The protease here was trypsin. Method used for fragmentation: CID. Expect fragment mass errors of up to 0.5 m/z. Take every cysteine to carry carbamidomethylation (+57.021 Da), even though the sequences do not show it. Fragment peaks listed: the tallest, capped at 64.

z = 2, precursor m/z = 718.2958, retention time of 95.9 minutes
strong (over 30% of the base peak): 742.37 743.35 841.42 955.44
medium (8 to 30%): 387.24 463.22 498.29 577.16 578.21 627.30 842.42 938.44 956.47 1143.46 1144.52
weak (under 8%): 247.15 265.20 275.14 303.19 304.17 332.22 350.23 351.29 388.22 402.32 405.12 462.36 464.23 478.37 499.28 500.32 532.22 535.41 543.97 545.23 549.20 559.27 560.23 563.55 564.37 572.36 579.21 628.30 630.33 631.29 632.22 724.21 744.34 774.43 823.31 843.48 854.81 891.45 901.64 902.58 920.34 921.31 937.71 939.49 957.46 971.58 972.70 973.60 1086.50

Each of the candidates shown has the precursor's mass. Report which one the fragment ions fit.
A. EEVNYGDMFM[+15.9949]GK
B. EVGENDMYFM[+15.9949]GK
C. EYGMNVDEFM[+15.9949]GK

(C)
The b and y ions that match come to 4 for A, 3 for B and 13 for C.

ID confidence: 99%
Annotated peaks:
mz,ion
265.20,a2
275.14,b2-H2O
332.22,b3-H2O
350.23,b3
351.29,y3
463.22,b4-H2O
498.29,y4
499.28,y4 iso1
572.36,y10++
577.16,b5-H2O
627.30,y5
628.30,y5 iso1
742.37,y6
743.35,y6 iso1
823.31,y7-H2O
841.42,y7
842.42,y7 iso1
920.34,b8-H2O
938.44,b8
939.49,b8 iso1
955.44,y8
956.47,y8 iso1
1086.50,y9
1143.46,y10
1144.52,y10 iso1